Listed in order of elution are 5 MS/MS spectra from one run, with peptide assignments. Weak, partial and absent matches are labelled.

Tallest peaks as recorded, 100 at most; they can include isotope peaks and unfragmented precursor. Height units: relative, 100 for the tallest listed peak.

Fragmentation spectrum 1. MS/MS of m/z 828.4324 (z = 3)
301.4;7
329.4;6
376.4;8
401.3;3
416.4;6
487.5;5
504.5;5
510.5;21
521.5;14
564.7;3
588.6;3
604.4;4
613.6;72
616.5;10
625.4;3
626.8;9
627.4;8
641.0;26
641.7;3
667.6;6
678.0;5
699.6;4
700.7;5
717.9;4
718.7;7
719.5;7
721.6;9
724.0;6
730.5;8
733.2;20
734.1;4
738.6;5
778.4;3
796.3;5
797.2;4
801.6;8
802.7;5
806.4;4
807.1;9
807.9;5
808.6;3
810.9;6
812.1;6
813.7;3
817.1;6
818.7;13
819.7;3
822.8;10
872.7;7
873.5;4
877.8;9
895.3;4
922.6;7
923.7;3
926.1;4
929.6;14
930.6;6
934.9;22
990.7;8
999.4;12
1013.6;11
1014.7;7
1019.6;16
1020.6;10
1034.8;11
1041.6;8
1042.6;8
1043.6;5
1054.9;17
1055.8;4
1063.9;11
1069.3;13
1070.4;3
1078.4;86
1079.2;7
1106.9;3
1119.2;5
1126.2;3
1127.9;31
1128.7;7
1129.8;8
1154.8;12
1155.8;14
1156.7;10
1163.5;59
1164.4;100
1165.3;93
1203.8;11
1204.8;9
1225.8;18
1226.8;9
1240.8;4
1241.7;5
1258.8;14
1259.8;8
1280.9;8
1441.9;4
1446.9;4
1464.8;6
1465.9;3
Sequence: none found

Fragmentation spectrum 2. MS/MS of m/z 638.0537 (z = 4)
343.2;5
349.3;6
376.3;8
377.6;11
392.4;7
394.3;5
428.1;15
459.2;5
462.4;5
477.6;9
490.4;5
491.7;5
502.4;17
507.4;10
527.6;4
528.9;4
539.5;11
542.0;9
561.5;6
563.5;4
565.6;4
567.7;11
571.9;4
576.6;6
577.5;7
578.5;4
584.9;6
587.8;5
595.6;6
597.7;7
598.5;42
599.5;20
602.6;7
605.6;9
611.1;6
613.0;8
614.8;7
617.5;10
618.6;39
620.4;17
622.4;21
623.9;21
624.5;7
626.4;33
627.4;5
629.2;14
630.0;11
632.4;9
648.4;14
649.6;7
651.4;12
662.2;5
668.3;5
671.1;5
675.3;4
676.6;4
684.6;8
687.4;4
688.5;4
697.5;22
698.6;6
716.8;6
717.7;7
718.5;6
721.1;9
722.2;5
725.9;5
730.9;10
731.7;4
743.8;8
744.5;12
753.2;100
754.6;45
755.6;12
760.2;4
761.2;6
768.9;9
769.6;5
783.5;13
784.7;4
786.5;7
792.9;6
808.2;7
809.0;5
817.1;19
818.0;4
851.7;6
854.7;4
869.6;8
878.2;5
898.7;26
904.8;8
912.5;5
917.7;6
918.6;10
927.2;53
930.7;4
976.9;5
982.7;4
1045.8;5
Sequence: (tmt)-IPSAVGYQPTLATDM(ox)GTMQER and a calcium ion in place of two protons (+37.947 Da), position not fixed by the fragments, possible, 55% or (tmt)-IPSAVGYQPTLATDMGTM(ox)QER with a calcium ion in place of two protons (+37.947 Da); the site is not settled, unlikely, 35%
Too few site-determining ions to place the modification firmly.
Identified fragments under the best match:
- 527.6: b3
- 598.5: b4
- 599.5: b4+i
- 622.4: b10^2
- 697.5: b5
- 698.6: b5+i
- 753.2: y13^2
- 754.6: b6
- 755.6: b6+i
- 817.1: y14^2
- 898.7: y15^2
- 927.2: y16^2
- 1045.8: b8

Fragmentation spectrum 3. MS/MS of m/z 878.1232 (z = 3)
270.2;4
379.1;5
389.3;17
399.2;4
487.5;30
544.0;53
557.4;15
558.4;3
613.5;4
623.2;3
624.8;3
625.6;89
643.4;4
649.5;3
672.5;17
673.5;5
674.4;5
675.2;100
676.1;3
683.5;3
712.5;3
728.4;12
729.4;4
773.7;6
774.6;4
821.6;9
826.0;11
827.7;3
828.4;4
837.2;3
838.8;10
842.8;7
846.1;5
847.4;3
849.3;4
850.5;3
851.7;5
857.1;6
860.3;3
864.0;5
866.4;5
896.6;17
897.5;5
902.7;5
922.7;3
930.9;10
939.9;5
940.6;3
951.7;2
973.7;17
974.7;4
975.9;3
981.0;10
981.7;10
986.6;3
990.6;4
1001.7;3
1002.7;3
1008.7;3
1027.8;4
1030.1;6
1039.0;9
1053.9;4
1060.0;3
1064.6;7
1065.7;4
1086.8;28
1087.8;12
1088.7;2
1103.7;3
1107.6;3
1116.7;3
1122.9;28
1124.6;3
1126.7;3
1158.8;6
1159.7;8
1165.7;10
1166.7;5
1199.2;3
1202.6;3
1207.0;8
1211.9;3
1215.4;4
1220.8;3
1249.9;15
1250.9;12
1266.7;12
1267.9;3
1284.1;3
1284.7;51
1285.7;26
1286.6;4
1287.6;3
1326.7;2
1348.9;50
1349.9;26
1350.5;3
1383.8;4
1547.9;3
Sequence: (tmt)-GSITSVQAIYVPADDLTDPAPATT, confident, 99%
Identified fragments:
- 389.3: y4
- 487.5: b3
- 544.0: b9^2
- 557.4: y6
- 558.4: y6+i
- 625.6: b10^2
- 672.5: y7
- 673.5: y7+i
- 675.2: b11^2
- 902.7: b7
- 930.9: b16^2
- 973.7: b8
- 974.7: b8+i
- 981.0: b17^2
- 1001.7: y10
- 1039.0: b18^2
- 1086.8: b9
- 1087.8: b9+i
- 1116.7: y11
- 1122.9: b20^2
- 1207.0: b22^2
- 1249.9: b10
- 1250.9: b10+i
- 1266.7: y13-18
- 1284.7: y13
- 1285.7: y13+i
- 1348.9: b11
- 1349.9: b11+i
- 1383.8: y14

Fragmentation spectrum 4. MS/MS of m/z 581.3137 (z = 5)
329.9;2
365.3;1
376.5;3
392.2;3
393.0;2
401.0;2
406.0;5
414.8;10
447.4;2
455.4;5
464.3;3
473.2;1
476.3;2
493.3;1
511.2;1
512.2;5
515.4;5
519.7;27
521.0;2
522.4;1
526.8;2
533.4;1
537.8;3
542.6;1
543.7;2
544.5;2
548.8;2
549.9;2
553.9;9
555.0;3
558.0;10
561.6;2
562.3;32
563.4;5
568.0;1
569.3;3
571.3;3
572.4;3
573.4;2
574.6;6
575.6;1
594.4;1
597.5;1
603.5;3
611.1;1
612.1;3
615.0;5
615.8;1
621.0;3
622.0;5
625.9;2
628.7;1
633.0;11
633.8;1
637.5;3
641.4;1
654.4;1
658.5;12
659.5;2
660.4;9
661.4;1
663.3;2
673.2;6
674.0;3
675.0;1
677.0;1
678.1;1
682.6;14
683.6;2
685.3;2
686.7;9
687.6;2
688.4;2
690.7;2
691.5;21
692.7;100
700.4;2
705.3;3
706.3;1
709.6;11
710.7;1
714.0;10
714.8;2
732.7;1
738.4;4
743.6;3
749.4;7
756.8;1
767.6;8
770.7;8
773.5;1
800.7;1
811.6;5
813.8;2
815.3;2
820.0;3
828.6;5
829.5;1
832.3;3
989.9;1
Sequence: (tmt)-YALNHPDTVEGLVLINIDPNAK(tmt) + a calcium ion in place of two protons (+37.947 Da) (site open), probable, 90%
Identified fragments:
- 376.5: y1
- 414.8: b5^2
- 447.4: y2
- 464.3: b2
- 519.7: y7^2
- 561.6: y3
- 562.3: b8-18^2
- 633.0: y9^2
- 658.5: y4
- 659.5: y4+i
- 682.6: y10^2
- 691.5: b4
- 714.0: b11^2
- 767.6: y12^2
- 828.6: b5
- 829.5: b5+i

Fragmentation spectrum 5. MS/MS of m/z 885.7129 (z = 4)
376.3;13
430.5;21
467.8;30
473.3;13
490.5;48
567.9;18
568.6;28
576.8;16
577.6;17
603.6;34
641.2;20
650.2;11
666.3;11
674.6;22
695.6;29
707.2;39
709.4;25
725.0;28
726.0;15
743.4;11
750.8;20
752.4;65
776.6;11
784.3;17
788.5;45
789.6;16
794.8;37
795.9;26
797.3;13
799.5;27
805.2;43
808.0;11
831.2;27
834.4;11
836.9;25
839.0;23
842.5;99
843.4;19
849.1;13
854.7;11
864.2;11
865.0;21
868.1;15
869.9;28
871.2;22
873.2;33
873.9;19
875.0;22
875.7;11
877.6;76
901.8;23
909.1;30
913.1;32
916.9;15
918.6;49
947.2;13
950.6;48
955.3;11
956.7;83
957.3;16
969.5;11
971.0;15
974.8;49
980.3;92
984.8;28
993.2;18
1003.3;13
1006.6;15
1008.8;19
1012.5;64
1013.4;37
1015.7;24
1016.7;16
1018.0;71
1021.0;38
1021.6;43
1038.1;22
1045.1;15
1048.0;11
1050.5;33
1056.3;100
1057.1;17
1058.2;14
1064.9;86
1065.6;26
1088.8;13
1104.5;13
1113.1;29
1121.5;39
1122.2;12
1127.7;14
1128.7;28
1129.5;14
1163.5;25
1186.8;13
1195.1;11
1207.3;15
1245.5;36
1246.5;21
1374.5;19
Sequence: (tmt)-TVPPAVTGVTFLSGGQSEEEASINLNAINK(tmt) with a calcium ion in place of two protons (+37.947 Da) (unlocalised), probable, 90%
Identified fragments:
- 376.3: y1
- 430.5: b2
- 490.5: y2
- 603.6: y3
- 674.6: y4
- 695.6: b5
- 776.6: b6-18
- 788.5: y5
- 789.6: y5+i
- 794.8: b6
- 901.8: y6
- 1015.7: y7
- 1016.7: y7+i
- 1021.0: y17^2
- 1064.9: y18^2
- 1121.5: y19^2
- 1127.7: b20^2
- 1128.7: y8
- 1163.5: b21^2
- 1245.5: y21^2

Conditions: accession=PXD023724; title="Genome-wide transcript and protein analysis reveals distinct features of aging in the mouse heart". The sample under study is from Mus musculus. Sample details: strain: Diversity Outbred; material: heart; mixed in run: 10 mice of ages 6, 12 and 18 months, both sexes. Protein cleavage by trypsin. Note that the data were acquired on Orbitrap Fusion with CID fragmentation. MS2 resolution: low (0.5 m/z tolerance).